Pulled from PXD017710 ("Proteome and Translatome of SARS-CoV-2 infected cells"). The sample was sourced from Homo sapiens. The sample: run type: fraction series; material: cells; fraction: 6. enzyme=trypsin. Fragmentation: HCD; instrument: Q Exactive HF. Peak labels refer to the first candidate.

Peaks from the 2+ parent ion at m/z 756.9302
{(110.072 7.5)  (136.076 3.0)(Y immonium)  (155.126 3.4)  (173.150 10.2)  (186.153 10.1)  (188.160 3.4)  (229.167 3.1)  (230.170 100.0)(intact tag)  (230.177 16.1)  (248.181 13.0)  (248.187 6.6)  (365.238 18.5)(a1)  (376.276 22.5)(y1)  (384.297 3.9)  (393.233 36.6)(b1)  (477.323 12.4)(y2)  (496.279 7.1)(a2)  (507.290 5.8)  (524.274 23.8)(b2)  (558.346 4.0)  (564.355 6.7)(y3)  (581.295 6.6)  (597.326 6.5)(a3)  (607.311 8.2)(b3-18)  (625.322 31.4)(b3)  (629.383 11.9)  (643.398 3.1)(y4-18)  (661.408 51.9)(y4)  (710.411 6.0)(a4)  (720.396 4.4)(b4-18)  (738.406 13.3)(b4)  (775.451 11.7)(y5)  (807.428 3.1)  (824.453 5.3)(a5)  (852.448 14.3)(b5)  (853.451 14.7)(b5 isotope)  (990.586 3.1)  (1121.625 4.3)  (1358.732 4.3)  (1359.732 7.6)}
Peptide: [+229.1629]-YMTLNPSTK[+229.1629]
Confidence: very high
Modified residues: a TMT 6/10/11-plex tag on the N-terminus and a TMT 6/10/11-plex tag on K9
Molecular formula: C62[13C]8H115N13[15N]2O19S
Monoisotopic mass: 1511.8423 Da
Share of listed intensity explained: 76%
Bond coverage: 8 of 8
Species: Homo sapiens
Order taken from the database: none